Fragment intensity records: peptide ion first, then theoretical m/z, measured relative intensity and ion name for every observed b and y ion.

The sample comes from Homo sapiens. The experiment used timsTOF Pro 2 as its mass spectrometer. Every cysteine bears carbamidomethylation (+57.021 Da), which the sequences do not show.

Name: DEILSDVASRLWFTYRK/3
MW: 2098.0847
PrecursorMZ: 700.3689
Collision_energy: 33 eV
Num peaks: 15
245.077 375 b2
358.161 467 b3
466.277 164 y3
471.245 339 b4
585.333 283 y8(2+)
664.367 358 y10(2+)
693.357 411 b12(2+)
713.901 332 y11(2+)
714.393 332 y5
771.415 191 y12(2+)
814.931 999 y13(2+)
871.473 559 y14(2+)
928.015 450 y15(2+)
992.536 184 y16(2+)
1199.627 217 b11

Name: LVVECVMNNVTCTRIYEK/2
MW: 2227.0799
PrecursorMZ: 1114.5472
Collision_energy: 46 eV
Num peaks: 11
439.219 651 y3
552.303 874 y4
601.301 999 b5
700.370 696 b6
831.410 535 b7
945.453 633 b8
969.482 847 y7
1070.530 598 y8
1158.565 384 b10
1169.598 214 y9
1528.725 89 y12

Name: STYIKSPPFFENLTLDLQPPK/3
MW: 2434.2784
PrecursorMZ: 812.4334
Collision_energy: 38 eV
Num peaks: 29
244.166 722 y2
341.218 999 y3
352.150 525 b3
437.737 647 b8(2+)
465.234 439 b4
582.361 560 y5
584.805 416 b10(2+)
593.329 335 b5
634.348 352 y11(2+)
649.327 543 b11(2+)
680.361 306 b6
697.388 964 y6
706.348 491 b12(2+)
762.890 150 b13(2+)
777.414 693 b7
810.472 722 y7
813.414 595 b14(2+)
869.956 687 b15(2+)
878.469 439 y15(2+)
911.520 647 y8
927.470 659 b16(2+)
984.012 531 b17(2+)
986.033 659 y17(2+)
1021.535 341 b9
1024.604 676 y9
1138.647 600 y10
1168.604 381 b10
1267.689 508 y11
1411.689 277 b12

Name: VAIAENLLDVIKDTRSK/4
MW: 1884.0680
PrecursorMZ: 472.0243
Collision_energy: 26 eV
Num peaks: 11
390.246 208 y3
424.253 562 y7(2+)
473.788 322 y8(2+)
491.294 354 y4
531.301 430 y9(2+)
587.843 999 y10(2+)
598.320 233 b6
734.416 254 y6
801.446 369 y14(2+)
847.500 244 y7
946.568 122 y8

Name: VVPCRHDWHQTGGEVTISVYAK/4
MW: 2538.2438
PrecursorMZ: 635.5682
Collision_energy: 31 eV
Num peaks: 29
381.213 272 y3
391.226 231 y7(2+)
480.282 204 y4
505.282 355 y9(2+)
525.751 245 b8(2+)
562.303 319 y11(2+)
567.314 999 y5
658.309 207 b10(2+)
680.398 712 y6
708.833 209 b11(2+)
737.344 249 b12(2+)
749.388 209 b6
765.855 245 b13(2+)
781.445 467 y7
830.376 507 b14(2+)
838.426 364 y15(2+)
864.414 171 b7
879.910 285 b15(2+)
880.514 180 y8
930.434 359 b16(2+)
964.469 195 y17(2+)
986.976 177 b17(2+)
1009.556 137 y9
1066.578 141 y10
1123.599 186 y11
1161.558 83 b20(2+)
1187.553 171 b9
1224.647 195 y12
1352.706 115 y13

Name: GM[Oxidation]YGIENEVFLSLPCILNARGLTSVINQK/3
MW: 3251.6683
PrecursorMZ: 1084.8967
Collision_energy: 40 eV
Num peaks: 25
205.064 439 b2
368.127 420 b3
389.214 643 y3
425.149 503 b4
538.233 452 b5
667.276 681 b6
707.412 706 y13(2+)
781.319 560 b7
789.446 325 y7
843.970 484 y15(2+)
892.496 999 y16(2+)
910.361 535 b8
992.554 554 y18(2+)
1009.430 401 b9
1049.096 465 y19(2+)
1122.630 414 y20(2+)
1172.164 414 y21(2+)
1269.582 363 b11
1293.707 522 y23(2+)
1300.733 503 y12
1356.614 242 b12
1358.229 159 y24(2+)
1443.281 566 y26(2+)
1469.698 808 b13
1524.813 738 y27(2+)

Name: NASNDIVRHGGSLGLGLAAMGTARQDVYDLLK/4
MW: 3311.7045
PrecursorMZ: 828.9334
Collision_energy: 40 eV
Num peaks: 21
502.189 67 b5
604.792 98 b12(2+)
651.371 72 y5
689.870 109 y12(2+)
714.342 79 b7
746.387 147 b15(2+)
750.440 66 y6
755.390 108 y13(2+)
790.909 161 y14(2+)
831.440 999 b17(2+)
870.443 39 b8
902.477 193 b19(2+)
911.480 179 y17(2+)
996.533 91 y19(2+)
1007.502 63 b9
1064.523 108 b10
1082.550 81 b23(2+)
1125.102 68 y22(2+)
1153.612 12 y23(2+)
1378.733 65 y12
1413.209 91 b28(2+)

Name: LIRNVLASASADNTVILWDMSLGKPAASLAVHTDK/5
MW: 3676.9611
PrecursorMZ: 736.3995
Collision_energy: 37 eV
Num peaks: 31
227.175 715 b2
249.163 409 b4(2+)
363.187 645 y3
497.319 389 b4
500.246 187 y4
555.301 819 y11(2+)
596.388 340 b5
599.315 930 y5
647.859 451 y13(2+)
670.352 590 y6
709.472 160 b6
713.886 444 b14(2+)
763.420 763 b15(2+)
780.509 846 b7
783.436 361 y7
813.438 319 y16(2+)
867.541 451 b8
870.468 611 y8
870.951 409 y17(2+)
876.504 708 b17(2+)
938.578 278 b9
941.505 389 y9
963.991 909 y18(2+)
1020.533 139 y19(2+)
1025.610 576 b10
1077.075 721 y20(2+)
1096.647 673 b11
1109.595 999 y11
1126.609 527 y21(2+)
1177.133 416 y22(2+)
1294.711 97 y13

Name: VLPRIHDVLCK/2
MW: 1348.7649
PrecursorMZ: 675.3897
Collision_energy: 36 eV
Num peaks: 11
307.143 366 y2
420.228 891 y3
466.314 999 b4
519.296 583 y4
634.323 608 y5
716.457 516 b6
831.484 666 b7
930.552 575 b8
1043.636 191 b9
1137.620 608 y9
1203.667 782 b10

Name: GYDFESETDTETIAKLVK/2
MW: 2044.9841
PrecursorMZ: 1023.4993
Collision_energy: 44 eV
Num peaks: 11
336.119 999 b3
487.360 656 y4
558.397 928 y5
612.230 979 b5
772.529 464 y7
828.305 646 b7
929.352 515 b8
1002.619 605 y9
1117.646 444 y10
1218.694 373 y11
1347.737 434 y12

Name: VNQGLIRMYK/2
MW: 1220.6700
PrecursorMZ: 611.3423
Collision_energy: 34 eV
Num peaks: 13
310.176 429 y2
399.199 333 b4
441.217 491 y3
512.283 469 b5
597.318 587 y4
710.402 316 y5
781.468 310 b7
823.486 361 y6
880.507 711 y7
912.508 525 b8
1008.566 999 y8
1075.572 372 b9
1122.609 435 y9

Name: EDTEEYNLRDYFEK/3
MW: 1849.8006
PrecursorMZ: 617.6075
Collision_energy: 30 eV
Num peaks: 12
245.077 456 b2
276.155 73 y2
346.124 303 b3
429.211 860 y6(2+)
542.775 423 y8(2+)
586.287 452 y4
624.306 999 y9(2+)
688.828 755 y10(2+)
701.314 139 y5
753.349 470 y11(2+)
803.873 456 y12(2+)
861.386 314 y13(2+)

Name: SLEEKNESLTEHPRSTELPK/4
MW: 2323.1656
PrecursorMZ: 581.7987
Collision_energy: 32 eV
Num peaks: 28
244.166 640 y2
330.166 694 b3
357.250 323 y3
415.698 694 b7(2+)
459.209 508 b4
459.214 742 b8(2+)
464.267 508 y8(2+)
515.756 634 b9(2+)
532.796 622 y9(2+)
587.340 293 y5
597.317 72 y10(2+)
647.841 808 y11(2+)
674.372 401 y6
699.331 592 b12(2+)
701.346 544 b6
704.383 628 y12(2+)
747.899 557 y13(2+)
812.420 999 y14(2+)
830.389 502 b7
869.424 562 b15(2+)
869.442 586 y15(2+)
917.421 664 b8
919.948 72 b16(2+)
927.526 539 y8
933.489 646 y16(2+)
984.469 413 b17(2+)
998.011 640 y17(2+)
1064.585 180 y9

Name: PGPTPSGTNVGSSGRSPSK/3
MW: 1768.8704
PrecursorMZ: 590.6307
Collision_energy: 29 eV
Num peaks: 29
316.180 133 y6(2+)
331.198 298 y3
353.182 637 b4
359.696 692 y7(2+)
403.212 449 y8(2+)
418.230 655 y4
431.723 513 y9(2+)
537.267 280 b6
538.278 325 y11(2+)
588.802 486 y12(2+)
594.288 367 b7
617.313 573 y13(2+)
631.352 238 y6
660.829 518 y14(2+)
676.831 458 b15(2+)
695.336 266 b8
709.355 999 y15(2+)
718.384 417 y7
759.879 73 y16(2+)
805.416 266 y8
808.405 683 y17(2+)
809.379 426 b9
812.390 637 b18(2+)
836.916 609 y18(2+)
862.438 243 y9
908.447 335 b10
961.506 307 y10
1075.549 124 y11
1417.703 46 y15